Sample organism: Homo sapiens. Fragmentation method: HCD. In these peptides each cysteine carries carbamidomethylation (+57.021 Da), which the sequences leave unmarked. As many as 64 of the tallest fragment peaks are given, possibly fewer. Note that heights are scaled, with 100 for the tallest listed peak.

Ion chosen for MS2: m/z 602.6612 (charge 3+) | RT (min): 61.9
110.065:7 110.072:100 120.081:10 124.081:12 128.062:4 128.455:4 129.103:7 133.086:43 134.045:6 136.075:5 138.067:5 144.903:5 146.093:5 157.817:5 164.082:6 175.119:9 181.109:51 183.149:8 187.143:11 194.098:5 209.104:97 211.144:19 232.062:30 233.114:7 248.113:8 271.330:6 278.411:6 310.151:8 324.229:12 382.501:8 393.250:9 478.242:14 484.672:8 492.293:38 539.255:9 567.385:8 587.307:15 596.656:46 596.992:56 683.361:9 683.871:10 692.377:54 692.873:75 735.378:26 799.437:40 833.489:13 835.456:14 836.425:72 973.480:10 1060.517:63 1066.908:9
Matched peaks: 110.072: H immonium, 120.081: F immonium, 175.119: y1, 181.109: a2, 183.149: internal LP-CO, 209.104: b2, 211.144: internal LP, 310.151: b3, 324.229: internal LPL, 478.242: y8-H2O++, 492.293: y4, 587.307: y10++, 596.656: precursor-H2O+++, 596.992: precursor-H2O+++ isotope, 683.361: y12-H2O++, 692.377: y12++, 692.873: y12++ isotope, 735.378: y6, 799.437: y14++, 833.489: b8, 836.425: y7, 973.480: y8, 1060.517: y9
Suggested sequence: HATLPLLSHTQDFLGR - firm
Mods: none; Formula: C81H128N24O23; Bond coverage: 10 of 15; Protein match: Killer cell lectin-like receptor subfamily G member 2 (KLRG2, A4D1S0); Organism: Homo sapiens; Precursor neutral mass: 1804.962 Da; Stretches of unproven order: H1-A2, P5-L6, Q11-D12, F13-G15